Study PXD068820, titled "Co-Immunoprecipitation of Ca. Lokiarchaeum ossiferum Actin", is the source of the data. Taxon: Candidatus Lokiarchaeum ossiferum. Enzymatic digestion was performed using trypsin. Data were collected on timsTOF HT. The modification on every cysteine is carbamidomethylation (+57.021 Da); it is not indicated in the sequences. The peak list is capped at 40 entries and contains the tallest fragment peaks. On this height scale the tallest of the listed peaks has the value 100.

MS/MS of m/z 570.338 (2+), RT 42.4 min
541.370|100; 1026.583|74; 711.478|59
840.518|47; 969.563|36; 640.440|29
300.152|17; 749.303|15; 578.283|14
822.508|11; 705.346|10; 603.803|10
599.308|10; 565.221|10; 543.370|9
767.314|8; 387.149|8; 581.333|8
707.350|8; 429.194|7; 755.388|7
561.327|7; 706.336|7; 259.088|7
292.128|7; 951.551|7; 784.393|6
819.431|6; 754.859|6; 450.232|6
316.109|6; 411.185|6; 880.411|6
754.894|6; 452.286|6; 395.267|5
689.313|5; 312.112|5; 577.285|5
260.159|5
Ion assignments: 541.370 (y5), 640.440 (y6 +V), 711.478 (y7 +A), 840.518 (y8 +E), 969.563 (y9 +E), 1026.583 (y10 +G), 300.152 (b3 +IGE), 429.194 (b4 +E), 599.308 (b6 +AV), 822.508 (y8-H2O), 951.551 (y9-H2O), 411.185 (b4-H2O), 561.327 (precursor-H2O++), 387.149 (int(GEEA)), 395.267 (int(PALI))
Ranking:
1. IGEEAVPALIK: 0.99
Mods: none | Molecular formula: C52H90N12O16 | Share of listed intensity explained: 69% | Bonds covered: 6 of 10 | Order not shown by the fragments: P7-K11